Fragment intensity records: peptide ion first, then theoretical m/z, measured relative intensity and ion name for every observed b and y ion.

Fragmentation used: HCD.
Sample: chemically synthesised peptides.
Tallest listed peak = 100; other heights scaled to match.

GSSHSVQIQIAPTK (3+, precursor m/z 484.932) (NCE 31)
145.061 2 b2
147.113 14 y1
248.160 10 y2
265.171 2 y5^2
278.130 4 b6^2
329.200 2 y6^2
342.159 23 b7^2
345.213 100 y3
369.152 6 b4
385.742 3 y7^2
398.701 11 b8^2
416.250 60 y4
456.184 8 b5
462.730 6 b9^2
529.334 64 y5
555.252 19 b6
657.393 38 y6
683.311 73 b7
770.477 15 y7
796.395 18 b8
924.453 6 b9

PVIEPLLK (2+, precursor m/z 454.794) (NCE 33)
147.113 60 y1
197.128 50 b2
260.197 28 y2
310.213 10 b3
373.281 4 y3
439.255 22 b4
470.334 100 y4
536.308 10 b5
599.376 15 y5
649.392 10 b6
712.460 64 y6
811.529 35 y7

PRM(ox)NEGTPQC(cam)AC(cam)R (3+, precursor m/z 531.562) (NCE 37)
175.119 11 y1
254.161 9 b2
258.123 7 b4^2
283.612 2 y4^2
322.645 12 b5^2
335.150 10 y2
347.642 3 y5^2
351.155 17 b6^2
396.168 63 y6^2
401.197 3 b3
401.679 2 b7^2
406.187 25 y3
450.206 1 b8^2
475.203 3 y8^2
515.240 10 b4
566.217 92 y4
644.282 11 b5
694.276 55 y5
701.304 23 b6
791.329 100 y6
802.351 19 b7
892.376 2 y7
949.398 3 y8

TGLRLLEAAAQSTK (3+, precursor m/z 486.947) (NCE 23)
147.113 5 y1
159.076 14 b2
214.634 1 b4^2
232.129 2 y4^2
248.160 4 y2
267.648 11 y5^2
271.176 6 b5^2
272.160 2 b3
303.166 25 y6^2
327.719 28 b6^2
335.193 18 y3
338.685 34 y7^2
392.240 74 b7^2
403.206 6 y8^2
427.758 71 b8^2
428.262 30 b4
459.748 2 y9^2
498.795 7 b10^2
516.290 1 y10^2
534.288 100 y5
541.346 14 b5
562.825 2 b11^2
594.341 13 y11^2
605.325 83 y6
606.341 20 b12^2
650.883 42 y12^2
654.430 35 b6
676.362 73 y7
679.394 45 y13^2
783.472 44 b7
805.405 30 y8
854.509 28 b8
925.547 7 b9
996.584 1 b10

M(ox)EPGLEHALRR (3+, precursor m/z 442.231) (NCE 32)
175.119 14 y1
277.085 4 b2
326.704 10 y5^2
391.225 3 y6^2
444.304 1 y3
447.767 4 y7^2
476.278 21 y8^2
515.341 2 y4
524.804 100 y9^2
589.325 3 y10^2
652.400 2 y5

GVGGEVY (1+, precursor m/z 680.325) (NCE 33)
157.097 19 b2
182.081 29 y1
214.119 16 b3
271.140 21 b4
281.150 43 y2
400.183 100 b5
499.251 25 b6
524.235 2 y5

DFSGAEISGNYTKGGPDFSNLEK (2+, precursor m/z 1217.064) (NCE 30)
147.113 11 y1
263.103 11 b2
276.155 22 y2
350.135 7 b3
389.239 22 y3
407.156 7 b4
478.193 41 b5
503.282 22 y4
590.314 37 y5
607.236 93 b6
720.320 41 b7
737.383 74 y6
807.352 26 b8
813.892 11 y15^2
857.408 41 y16^2
864.373 7 b9
913.950 56 y17^2
949.463 30 y8
978.471 33 y18^2
1006.484 33 y9
1013.989 15 y19^2
1042.500 30 y20^2
1063.505 100 y10
1079.490 11 b21^2
1086.016 56 y21^2
1141.480 19 b11
1159.550 78 y22^2
1191.600 30 y11
1292.648 26 y12
1427.644 7 b14
1455.711 11 y13
1696.745 7 b17

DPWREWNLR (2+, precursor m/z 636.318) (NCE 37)
175.119 14 y1
213.087 2 b2
288.203 2 y2
402.246 1 y3
435.698 1 b6^2
437.238 2 y6^2
530.278 4 y7^2
578.804 100 y8^2
588.325 6 y4
717.368 8 y5
870.389 3 b6
984.432 1 b7

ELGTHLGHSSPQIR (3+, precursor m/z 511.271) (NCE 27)
175.119 4 y1
243.134 9 b2
257.161 12 y4^2
288.203 1 y2
300.677 1 y5^2
412.722 4 y7^2
416.262 2 y3
423.217 6 b8^2
441.233 10 y8^2
466.733 3 b9^2
497.775 13 y9^2
510.249 3 b10^2
513.314 42 y4
538.262 1 b5
566.305 23 y10^2
600.346 17 y5
616.828 7 y11^2
645.339 100 y12^2
651.346 3 b6
687.378 26 y6
701.881 7 y13^2
824.437 2 y7
881.459 7 y8
994.543 2 y9

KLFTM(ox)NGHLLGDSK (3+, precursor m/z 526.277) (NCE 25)
147.113 8 y1
234.145 86 y2
242.186 5 b2
385.214 2 y7^2
389.255 2 b3
406.193 6 y4
413.725 1 y8^2
473.234 17 b8^2
519.277 13 y5
529.776 14 b9^2
544.264 4 y10^2
586.318 8 b10^2
594.788 11 y11^2
614.829 1 b11^2
632.361 10 y6
637.338 1 b5
668.322 43 y12^2
672.342 100 b12^2
715.858 7 b13^2
724.864 34 y13^2
769.420 1 y7
808.402 1 b7
826.442 1 y8
940.485 2 y9
945.461 2 b8

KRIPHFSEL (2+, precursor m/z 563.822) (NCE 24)
132.102 1 y1
261.145 3 y2
285.203 7 b2
316.703 4 b5^2
348.177 7 y3
390.237 28 b6^2
398.287 15 b3
433.753 30 b7^2
495.245 12 y4
498.275 100 b8^2
499.775 2 y8^2
632.304 3 y5
632.399 29 b5
729.357 15 y6
779.468 16 b6
842.441 9 y7
866.500 4 b7
998.542 5 y8